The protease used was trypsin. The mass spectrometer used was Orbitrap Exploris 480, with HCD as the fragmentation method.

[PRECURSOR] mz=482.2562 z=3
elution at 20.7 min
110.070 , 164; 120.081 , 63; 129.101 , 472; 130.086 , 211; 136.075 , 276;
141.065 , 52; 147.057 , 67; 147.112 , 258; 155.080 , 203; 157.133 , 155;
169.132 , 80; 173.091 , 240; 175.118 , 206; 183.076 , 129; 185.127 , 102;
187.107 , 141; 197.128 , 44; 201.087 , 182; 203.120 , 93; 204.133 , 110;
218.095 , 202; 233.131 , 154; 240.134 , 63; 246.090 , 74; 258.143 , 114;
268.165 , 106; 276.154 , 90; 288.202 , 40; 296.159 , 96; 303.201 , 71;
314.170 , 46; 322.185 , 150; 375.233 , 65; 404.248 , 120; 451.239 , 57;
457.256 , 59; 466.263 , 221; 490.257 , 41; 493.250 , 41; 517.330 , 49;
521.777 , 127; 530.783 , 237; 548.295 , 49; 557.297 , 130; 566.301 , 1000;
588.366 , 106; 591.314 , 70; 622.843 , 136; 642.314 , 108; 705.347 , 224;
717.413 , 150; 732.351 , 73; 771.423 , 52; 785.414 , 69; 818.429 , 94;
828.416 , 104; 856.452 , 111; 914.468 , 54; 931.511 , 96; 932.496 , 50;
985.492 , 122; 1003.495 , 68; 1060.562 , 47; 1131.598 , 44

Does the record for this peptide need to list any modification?
No, none to report.

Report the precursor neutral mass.
That works out to 1443.747 Da: (m/z − 1.00728) × 3.

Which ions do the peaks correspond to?
129.101 -> y1-H2O+; 130.086 -> y1-NH3+; 147.112 -> y1+; 157.133 -> int AI-CO; 173.091 -> a2+; 183.076 -> b2-H2O+; 185.127 -> int AI; 201.087 -> b2+; 258.143 -> y2-H2O+; 276.154 -> y2+; 296.159 -> b3-H2O+; 314.170 -> b3+; 404.248 -> y3+; 457.256 -> y7-H2O++; 466.263 -> y7++; 521.777 -> y8-H2O++; 530.783 -> y8++; 557.297 -> y9-H2O++; 566.301 -> y9++; 622.843 -> y10++; 818.429 -> y6+; 931.511 -> y7+; 1060.562 -> y8+; 1131.598 -> y9+

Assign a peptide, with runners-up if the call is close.
EAIAELEREKEK
Posterior probability: 0.99

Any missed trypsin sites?
Missed cleavage count: 2; located after R8 and K10.